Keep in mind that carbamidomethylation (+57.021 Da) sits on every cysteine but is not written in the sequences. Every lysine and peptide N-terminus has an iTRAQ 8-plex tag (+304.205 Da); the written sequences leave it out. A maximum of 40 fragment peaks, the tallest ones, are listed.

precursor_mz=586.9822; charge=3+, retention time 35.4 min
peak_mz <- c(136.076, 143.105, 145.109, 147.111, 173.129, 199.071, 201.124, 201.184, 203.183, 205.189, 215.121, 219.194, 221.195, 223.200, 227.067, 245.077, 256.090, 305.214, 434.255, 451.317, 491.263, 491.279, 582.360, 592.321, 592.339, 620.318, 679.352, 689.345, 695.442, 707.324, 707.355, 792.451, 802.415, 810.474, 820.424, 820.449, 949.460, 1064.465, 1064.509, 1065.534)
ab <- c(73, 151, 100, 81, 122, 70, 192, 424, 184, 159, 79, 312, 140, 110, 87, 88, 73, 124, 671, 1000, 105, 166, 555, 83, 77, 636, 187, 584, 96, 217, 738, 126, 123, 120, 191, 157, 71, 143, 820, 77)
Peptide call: EGESLEDLMK (confident)
Formula: C61[13C]14H127N17[15N]2O26S | Mass error: -4.7 ppm | Matched intensity: 71% | Bonds covered: 9 of 9 | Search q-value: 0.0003 | From protein: Lymphocyte cytosolic protein 1 (LCP1, A0ABI7ZKA3) | Position in protein: 378-387 | Species: Felis catus | Order taken from the database: none
Peak identities: 173.129: internal SL-CO, 201.124: internal SL, 227.067: internal ED-H2O, 245.077: internal ED, 305.214: cleaved tag, 434.255: b1+, 451.317: y1+, 491.279: b2+, 582.360: y2+, 592.321: a3+, 620.318: b3+, 679.352: a4+, 689.345: b4-H2O+, 695.442: y3+, 707.355: b4+, 792.451: y4-H2O+, 802.415: b5-H2O+, 810.474: y4+, 820.424: b5+, 949.460: b6+, 1064.509: b7+

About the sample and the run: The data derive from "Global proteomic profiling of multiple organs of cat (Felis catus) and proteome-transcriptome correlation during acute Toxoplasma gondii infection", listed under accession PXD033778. This one is from Felis catus. Enzyme: trypsin. The instrument used was TripleTOF 5600.